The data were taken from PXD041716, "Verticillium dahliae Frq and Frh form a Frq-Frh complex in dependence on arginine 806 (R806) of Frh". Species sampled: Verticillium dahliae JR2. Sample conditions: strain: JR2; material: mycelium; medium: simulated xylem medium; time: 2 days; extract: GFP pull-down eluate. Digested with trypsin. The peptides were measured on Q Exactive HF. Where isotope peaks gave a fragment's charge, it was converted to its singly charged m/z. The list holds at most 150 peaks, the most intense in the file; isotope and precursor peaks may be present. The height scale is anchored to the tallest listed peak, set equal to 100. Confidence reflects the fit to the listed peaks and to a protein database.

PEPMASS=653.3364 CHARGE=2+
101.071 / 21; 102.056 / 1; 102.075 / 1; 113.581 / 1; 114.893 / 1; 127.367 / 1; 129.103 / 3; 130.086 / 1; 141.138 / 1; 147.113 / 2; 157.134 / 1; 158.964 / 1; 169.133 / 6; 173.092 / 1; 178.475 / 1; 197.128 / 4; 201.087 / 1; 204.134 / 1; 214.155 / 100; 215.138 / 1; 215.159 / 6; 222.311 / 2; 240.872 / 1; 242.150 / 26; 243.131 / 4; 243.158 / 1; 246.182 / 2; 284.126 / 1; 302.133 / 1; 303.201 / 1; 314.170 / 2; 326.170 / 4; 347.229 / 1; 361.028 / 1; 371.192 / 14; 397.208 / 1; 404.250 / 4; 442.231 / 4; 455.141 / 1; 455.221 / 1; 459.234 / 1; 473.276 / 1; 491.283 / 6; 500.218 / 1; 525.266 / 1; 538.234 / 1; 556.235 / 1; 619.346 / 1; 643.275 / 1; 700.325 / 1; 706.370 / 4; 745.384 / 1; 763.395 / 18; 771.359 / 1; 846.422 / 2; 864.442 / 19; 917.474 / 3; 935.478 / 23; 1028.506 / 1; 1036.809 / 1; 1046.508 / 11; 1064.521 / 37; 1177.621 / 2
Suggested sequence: (cam)-ALEATGSQSGTVK
Estimated probability: 65%
Neutral mass: 1304.658 Da
Labelled peaks:
101.071,a1
102.056,immonium E
102.075,a1 13C
129.103,y1-H2O
130.086,y1-NH3
147.113,y1
173.092,AT internal
201.087,EA internal
214.155,a2
215.159,a2 13C
242.150,b2
246.182,y2
284.126,EAT-H2O internal
302.133,EAT internal
314.170,LEA internal
347.229,y3
371.192,b3
404.250,y4
442.231,b4
459.234,y10-H2O²⁺
473.276,y5-H2O
491.283,y5
525.266,b5-H2O
619.346,y6
706.370,y7
745.384,y8-H2O
763.395,y8
864.442,y9
917.474,y10-H2O
935.478,y10
1046.508,y11-H2O
1064.521,y11